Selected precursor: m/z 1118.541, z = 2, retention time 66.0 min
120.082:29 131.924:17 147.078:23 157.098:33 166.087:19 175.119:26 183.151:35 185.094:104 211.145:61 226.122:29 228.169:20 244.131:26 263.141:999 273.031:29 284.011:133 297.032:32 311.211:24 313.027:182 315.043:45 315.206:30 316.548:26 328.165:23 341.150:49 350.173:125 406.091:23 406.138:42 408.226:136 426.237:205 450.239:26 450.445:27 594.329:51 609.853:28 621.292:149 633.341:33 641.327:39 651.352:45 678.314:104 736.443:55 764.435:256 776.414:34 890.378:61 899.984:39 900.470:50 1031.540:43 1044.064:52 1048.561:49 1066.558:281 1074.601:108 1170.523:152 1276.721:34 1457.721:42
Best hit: PLSQPAGISTNPFM[Oxidation]TGPSSSPF
Confidence in the match: confident, 99%
Molecular formula: C99H150N24O33S
Calculated monoisotopic mass: 2235.0518 Da
Share of listed intensity explained: 69%
Neutral mass: 2235.067 Da
Marked peaks: y2 263.14; b11 1066.56; b8 764.44; b4 426.24; y11 1170.52; y6 621.29; b4-H2O 408.23; y3 350.17; y7 678.31; internal PS 185.09; b2 211.15; a8 736.44; b6 594.33; b7 651.35; b14 1457.72; a2 183.15; b7-H2O 633.34; internal PS-CO 157.10; internal QP 226.12; imm(F) 120.08; y1 166.09

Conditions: Source organism: Homo sapiens. Method used for fragmentation: HCD.